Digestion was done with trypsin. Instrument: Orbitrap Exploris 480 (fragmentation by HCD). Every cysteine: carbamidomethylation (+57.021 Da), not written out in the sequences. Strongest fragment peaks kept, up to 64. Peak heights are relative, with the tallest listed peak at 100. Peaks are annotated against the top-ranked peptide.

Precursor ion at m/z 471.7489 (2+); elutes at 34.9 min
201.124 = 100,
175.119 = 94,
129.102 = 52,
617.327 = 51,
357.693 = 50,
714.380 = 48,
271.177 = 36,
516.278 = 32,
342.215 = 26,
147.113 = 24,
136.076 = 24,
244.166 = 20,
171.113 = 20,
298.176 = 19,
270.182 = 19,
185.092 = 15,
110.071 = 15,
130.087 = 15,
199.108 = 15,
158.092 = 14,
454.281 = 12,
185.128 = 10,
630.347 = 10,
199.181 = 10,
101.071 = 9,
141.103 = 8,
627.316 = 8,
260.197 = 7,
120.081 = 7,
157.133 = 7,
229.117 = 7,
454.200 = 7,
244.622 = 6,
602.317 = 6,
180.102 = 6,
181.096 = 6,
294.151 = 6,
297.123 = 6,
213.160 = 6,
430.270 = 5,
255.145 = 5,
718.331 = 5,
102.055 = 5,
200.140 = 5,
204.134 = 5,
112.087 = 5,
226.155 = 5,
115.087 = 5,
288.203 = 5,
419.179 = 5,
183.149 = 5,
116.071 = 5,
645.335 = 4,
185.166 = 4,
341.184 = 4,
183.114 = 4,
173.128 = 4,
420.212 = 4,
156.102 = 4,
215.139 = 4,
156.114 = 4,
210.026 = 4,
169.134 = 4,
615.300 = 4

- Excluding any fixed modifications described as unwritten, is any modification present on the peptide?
  None to report.

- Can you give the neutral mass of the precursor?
  Mass (neutral) 941.483 Da, computed as (m/z − 1.00728) × 2.

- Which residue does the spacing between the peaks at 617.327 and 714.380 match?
  The gap amounts to 97.053; the matching residue is proline (P) at residue mass 97.053.

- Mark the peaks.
  147.113 y1, 244.166 y2, 516.278 y5, 617.327 y6, 714.380 y7, 357.693 y7^2+, 229.117 b2, 129.102 y1-18, 130.087 y1-17, 226.155 y2-18, 341.184 y3-17, 201.124 a2, 298.176 a3

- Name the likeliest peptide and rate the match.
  {"DIPTSANPK": 0.98}

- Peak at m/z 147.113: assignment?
  The identity of the m/z 147.113 peak is y1: the last residue (K), charge 1+.